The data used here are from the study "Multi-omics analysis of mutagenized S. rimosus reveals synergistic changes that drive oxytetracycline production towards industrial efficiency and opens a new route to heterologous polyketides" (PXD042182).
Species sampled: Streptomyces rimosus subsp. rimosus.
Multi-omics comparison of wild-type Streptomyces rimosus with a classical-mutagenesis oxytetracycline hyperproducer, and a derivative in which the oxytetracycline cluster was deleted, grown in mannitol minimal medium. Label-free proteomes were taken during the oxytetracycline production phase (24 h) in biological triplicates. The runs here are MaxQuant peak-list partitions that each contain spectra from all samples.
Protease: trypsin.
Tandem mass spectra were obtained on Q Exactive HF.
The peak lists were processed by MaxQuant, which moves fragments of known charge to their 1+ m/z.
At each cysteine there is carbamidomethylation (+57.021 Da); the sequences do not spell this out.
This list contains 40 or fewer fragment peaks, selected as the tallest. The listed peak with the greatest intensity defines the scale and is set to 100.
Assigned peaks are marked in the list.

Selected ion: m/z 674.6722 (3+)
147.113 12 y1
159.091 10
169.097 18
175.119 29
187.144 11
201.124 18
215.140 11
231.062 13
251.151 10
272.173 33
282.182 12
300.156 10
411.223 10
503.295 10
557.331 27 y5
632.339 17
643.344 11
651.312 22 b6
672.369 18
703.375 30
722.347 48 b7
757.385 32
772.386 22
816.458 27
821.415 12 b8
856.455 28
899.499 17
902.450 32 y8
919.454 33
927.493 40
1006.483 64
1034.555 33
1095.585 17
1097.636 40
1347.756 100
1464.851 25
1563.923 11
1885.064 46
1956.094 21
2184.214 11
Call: DHGIEVAVADLSEEPALEK (prob. 90%)
Modifications: none | Calculated monoisotopic mass: 2020.9953 Da | Error: -0.3 ppm | Share of listed intensity explained: 15% | Bonds covered: 6 of 18 | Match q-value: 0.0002 | Neutral mass: 2020.995 Da | Residues whose order the peaks leave open: D1-V6, A9-L11, S12-E14, P15-E18